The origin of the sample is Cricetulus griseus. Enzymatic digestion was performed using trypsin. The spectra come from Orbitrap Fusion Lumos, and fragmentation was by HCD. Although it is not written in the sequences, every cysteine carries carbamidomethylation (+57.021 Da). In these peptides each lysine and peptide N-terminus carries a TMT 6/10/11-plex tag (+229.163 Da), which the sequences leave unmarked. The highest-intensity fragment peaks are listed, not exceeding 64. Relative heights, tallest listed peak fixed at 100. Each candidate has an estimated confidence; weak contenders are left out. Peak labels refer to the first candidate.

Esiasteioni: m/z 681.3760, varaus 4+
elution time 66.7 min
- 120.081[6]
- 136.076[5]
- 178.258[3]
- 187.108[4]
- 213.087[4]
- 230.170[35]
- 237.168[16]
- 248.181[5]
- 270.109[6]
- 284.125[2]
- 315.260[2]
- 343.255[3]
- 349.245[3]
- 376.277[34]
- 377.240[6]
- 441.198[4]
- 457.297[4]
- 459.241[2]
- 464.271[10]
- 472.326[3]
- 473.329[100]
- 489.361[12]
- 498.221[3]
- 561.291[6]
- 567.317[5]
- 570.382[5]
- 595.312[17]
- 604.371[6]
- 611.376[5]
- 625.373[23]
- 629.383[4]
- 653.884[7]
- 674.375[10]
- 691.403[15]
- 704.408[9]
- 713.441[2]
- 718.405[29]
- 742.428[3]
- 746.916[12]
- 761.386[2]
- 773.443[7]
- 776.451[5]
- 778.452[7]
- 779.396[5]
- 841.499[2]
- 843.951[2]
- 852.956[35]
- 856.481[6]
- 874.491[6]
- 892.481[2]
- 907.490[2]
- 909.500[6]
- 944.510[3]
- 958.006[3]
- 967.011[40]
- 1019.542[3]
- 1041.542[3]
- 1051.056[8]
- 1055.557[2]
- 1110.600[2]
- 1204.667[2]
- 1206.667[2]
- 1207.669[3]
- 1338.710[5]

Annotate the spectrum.
  376.277 y(1) +K
  473.329 y(2) +P
  237.168 y(2)++
  604.371 y(3) +M
  691.403 y(4) +S
  377.240 b(1) +F
  464.271 b(2) +S
  595.312 b(3) +M
  779.396 b(5) +PS
  892.481 b(6) +L
  625.373 b(7)++ +K
  653.884 b(8)++ +G
  718.405 b(9)++ +E
  746.916 b(10)++ +G
  852.956 b(12)++ +PD
  909.500 b(13)++ +L
  967.011 b(14)++ +D
  674.375 y(4)-NH3
  773.443 y(5)-NH3
  907.490 y(13)-NH3++
  761.386 b(5)-H2O
  843.951 b(12)-H2O++
  958.006 b(14)-H2O++
  1051.056 b(16)-H2O++
  349.245 a(1)
  187.108 int(VS)
  213.087 int(PD)
  270.109 int(GPD)
  284.125 int(EGP)
  441.198 int(PDLD)
  841.499 int(PSLKGE)
  120.081 immonium F
  230.170 tag ion

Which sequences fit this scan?
FSMPSLKGEGPDLDVSMPK 99%

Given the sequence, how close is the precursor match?
+2.2 ppm, based on a calculated m/z of 681.3745.

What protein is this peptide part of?
Neuroblast differentiation-associated protein AHNAK isoform X20 (Ahnak, A0A9J7GVT0), residues 1006 to 1024 (other genes whose proteins hold it: 1).

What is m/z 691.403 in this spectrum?
m/z 691.403: y(4), the last 4 residues (SMPK), charge 1+.